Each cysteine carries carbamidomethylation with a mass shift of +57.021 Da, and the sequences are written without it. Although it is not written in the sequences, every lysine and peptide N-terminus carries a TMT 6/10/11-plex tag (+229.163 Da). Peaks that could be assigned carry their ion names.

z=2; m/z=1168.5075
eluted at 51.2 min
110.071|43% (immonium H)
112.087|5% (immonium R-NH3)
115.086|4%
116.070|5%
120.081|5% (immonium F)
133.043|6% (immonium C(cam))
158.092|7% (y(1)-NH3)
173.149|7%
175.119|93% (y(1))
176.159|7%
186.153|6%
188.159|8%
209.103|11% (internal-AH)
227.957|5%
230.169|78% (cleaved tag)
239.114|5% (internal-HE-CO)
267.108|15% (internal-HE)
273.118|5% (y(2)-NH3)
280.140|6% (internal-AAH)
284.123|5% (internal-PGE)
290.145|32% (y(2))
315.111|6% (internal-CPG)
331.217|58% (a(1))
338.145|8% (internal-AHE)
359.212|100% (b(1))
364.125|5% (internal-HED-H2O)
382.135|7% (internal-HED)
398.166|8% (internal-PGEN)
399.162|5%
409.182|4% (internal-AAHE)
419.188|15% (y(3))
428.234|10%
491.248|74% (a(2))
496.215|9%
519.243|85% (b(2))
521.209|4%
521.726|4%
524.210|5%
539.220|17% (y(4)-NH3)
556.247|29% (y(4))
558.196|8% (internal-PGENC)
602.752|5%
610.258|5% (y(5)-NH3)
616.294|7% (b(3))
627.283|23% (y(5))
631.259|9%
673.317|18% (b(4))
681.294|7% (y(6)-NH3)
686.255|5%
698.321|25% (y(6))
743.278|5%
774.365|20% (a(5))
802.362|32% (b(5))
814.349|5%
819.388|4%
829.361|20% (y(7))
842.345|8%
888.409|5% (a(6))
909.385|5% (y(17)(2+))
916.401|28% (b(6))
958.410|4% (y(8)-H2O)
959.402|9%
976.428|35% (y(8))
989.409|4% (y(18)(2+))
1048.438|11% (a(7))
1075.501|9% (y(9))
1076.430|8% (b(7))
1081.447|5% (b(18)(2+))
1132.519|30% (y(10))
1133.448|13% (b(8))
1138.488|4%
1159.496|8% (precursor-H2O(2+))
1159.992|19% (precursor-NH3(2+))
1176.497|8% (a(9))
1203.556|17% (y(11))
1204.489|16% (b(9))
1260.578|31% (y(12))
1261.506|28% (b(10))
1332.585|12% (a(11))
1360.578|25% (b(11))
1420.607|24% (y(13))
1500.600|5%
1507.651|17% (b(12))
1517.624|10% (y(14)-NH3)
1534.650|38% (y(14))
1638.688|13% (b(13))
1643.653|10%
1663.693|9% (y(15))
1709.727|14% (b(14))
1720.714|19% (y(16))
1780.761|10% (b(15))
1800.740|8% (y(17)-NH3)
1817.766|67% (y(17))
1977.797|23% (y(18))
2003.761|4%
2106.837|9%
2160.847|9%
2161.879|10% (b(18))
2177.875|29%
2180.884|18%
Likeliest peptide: ECPGENCGAGVFMAAHEDR (confidence 0.99)
Molecular formula: C92[13C]4H147N28[15N]O33S3
Calculated monoisotopic mass: 2334.9983 Da
Precursor mass error: +0.9 ppm
Explained intensity: 87%
Observed mass: 2335.000 Da
Stretches of unproven order: none

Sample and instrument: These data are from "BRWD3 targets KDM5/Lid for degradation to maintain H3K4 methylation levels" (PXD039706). Sample origin: Drosophila melanogaster. Protein digestion was performed with trypsin. Instrument = Orbitrap Fusion; fragmentation = HCD.